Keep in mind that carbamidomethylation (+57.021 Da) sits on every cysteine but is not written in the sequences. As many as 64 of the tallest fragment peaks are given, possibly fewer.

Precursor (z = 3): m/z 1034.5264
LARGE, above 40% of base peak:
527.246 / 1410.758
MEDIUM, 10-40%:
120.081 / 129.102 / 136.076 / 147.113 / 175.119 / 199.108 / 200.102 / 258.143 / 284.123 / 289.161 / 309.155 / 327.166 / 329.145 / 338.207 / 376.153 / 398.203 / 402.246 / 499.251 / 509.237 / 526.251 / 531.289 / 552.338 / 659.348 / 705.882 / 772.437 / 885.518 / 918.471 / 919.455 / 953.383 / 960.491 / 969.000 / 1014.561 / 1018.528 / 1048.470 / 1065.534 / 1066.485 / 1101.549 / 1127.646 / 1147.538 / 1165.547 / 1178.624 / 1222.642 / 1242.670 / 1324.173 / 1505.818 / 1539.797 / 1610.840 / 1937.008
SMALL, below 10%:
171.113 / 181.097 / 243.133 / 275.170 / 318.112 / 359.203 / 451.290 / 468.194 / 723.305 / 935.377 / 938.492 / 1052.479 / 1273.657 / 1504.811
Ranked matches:
1) VM[Oxidation]SEM[Oxidation]LTELVPTQAEPADLELLQELNR, probability 0.90
Mods: oxidation on M2 and oxidation on M5
Chemical formula: C132H221N33O48S2
Theoretical neutral mass: 3100.5308 Da
Precursor error: +8.6 ppm
Taxon: Homo sapiens
Neutral mass: 3100.557 Da
Stretches of unproven order: V1-L6, T7-E8, P11-Q13, P16-A17
What each peak is: y12 1410.758, internal PTQAE 527.246, internal PTQ 327.166, y5 659.348, y17 2+ 969.000, internal PTQA 398.203, b10 1165.547, b9 1066.485, y12 2+ 705.882, internal PTQ-H2O 309.155, y6 772.437, y2 289.161, y4 531.289, y7 885.518, y1 175.119, y8 1014.561, b10-H2O 1147.538, internal PAD 284.123, y13 1539.797, b8 953.383, y3 402.246, y9 1127.646, b9-H2O 1048.470, internal QAE 329.145, y18 2+ 1018.528, internal PT 199.108, y14 1610.840, b10-CH4SO 1101.549, y10 1242.670, internal PADLE 526.251, internal QA 200.102, y17 1937.008, y17-NH3 2+ 960.491, b6 723.305, internal PT-H2O 181.097, b8-H2O 935.377, internal EL 243.133, internal PT-CO 171.113

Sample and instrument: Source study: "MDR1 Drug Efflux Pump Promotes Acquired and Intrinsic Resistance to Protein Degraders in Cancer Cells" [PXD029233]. Organism of origin: Homo sapiens. Sample conditions: strain: SUM159; material: cancer cells; resistance: MZ1-resistant; extract: total proteome. The proteins underwent trypsin digestion. Fragmentation: HCD.